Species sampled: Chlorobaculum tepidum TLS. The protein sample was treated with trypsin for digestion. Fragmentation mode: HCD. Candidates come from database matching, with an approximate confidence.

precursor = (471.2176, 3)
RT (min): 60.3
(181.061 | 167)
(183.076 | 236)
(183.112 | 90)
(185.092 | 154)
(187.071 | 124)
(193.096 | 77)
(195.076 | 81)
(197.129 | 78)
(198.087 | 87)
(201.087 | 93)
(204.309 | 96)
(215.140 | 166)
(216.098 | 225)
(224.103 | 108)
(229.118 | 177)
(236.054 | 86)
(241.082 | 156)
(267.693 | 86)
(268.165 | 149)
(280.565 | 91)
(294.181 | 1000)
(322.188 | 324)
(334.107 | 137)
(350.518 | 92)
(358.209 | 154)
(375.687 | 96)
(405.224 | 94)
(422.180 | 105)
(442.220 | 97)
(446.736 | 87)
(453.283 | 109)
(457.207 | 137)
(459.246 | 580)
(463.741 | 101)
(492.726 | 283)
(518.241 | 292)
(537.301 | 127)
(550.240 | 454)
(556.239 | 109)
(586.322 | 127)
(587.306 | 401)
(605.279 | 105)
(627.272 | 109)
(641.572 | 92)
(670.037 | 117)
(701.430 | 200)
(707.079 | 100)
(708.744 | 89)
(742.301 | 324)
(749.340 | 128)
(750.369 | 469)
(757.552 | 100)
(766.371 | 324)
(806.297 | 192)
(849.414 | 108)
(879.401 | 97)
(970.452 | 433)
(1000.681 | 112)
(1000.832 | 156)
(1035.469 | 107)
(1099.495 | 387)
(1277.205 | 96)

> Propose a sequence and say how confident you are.
PSQEGYYQHFR (confident, 99%)

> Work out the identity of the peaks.
459.246 (y3); 750.369 (y5); 970.452 (y7); 587.306 (y4); 1099.495 (y8); 322.188 (y2); 185.092 (b2); 605.279 (y9-H2O 2+); 442.220 (y3-NH3); 375.687 (y5 2+)

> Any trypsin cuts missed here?
It has none.

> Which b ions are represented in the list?
b2.

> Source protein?
4-hydroxy-tetrahydrodipicolinate synthase (dapA, Q8KC06), residues 114 to 124.